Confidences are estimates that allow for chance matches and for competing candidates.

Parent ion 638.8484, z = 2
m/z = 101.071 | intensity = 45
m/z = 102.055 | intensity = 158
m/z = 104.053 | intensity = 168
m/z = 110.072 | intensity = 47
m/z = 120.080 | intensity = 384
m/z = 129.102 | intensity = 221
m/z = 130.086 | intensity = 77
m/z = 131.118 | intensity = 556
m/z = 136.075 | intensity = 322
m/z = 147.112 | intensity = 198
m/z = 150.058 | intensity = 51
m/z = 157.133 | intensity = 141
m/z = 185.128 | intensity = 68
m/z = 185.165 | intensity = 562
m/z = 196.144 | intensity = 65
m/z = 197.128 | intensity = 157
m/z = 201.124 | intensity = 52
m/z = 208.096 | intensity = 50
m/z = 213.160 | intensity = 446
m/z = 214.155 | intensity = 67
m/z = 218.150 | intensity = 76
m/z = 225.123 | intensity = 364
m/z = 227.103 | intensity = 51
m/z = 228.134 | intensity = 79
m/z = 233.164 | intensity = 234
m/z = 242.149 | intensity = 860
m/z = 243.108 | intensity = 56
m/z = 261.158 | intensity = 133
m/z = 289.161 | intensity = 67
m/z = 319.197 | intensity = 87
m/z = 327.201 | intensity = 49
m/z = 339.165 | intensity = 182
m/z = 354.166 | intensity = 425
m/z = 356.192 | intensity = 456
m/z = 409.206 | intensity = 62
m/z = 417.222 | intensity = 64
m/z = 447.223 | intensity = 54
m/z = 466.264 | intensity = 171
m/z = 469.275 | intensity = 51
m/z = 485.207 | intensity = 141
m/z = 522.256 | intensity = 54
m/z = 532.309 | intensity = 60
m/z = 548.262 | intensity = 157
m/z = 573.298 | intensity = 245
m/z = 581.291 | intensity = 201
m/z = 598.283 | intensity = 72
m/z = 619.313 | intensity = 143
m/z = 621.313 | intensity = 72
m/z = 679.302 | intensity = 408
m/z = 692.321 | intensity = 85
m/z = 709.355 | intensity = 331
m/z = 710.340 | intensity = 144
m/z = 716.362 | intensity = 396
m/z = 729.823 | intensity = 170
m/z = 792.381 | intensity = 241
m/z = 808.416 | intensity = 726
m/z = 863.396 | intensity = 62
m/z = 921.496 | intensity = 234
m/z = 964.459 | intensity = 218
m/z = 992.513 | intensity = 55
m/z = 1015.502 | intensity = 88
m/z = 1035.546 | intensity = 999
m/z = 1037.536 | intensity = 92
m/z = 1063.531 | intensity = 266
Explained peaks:
147.112,y1 +K
218.150,y2 +A
319.197,y3 +T
466.264,y4 +F
581.291,y5 +D
709.355,y6 +Q
808.416,y7 +V
921.496,y8 +L
1035.546,y9 +N
242.149,b2 +IQ
356.192,b3 +N
469.275,b4 +L
129.102,y1-H2O
130.086,y1-NH3
201.124,y2-NH3
692.321,y6-NH3
573.298,y10-H2O++
225.123,b2-NH3
339.165,b3-NH3
214.155,a2
185.165,int(LV-CO)
213.160,int(LV)
228.134,int(NL)
243.108,int(QN)
327.201,int(NLV)
101.071,immonium Q
120.080,immonium F
Candidates:
  IQNLVQDFTAK: 99%
Chemical formula: C57H93N15O18 | Calculated monoisotopic mass: 1275.6823 Da | Precursor error: -0.0 ppm | Share of listed intensity explained: 56% | Backbone bonds with an ion: 9 of 10 | Observed mass: 1275.682 Da | Residues the ladder does not order: I1-Q2

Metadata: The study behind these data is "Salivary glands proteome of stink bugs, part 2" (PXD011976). The sample analysed here came from Nezara viridula. The sample: material: salivary glands; sex and stage: mature female; extract: soluble protein extract, trypsin digest. The digesting enzyme was trypsin. Acquired on Q Exactive Plus.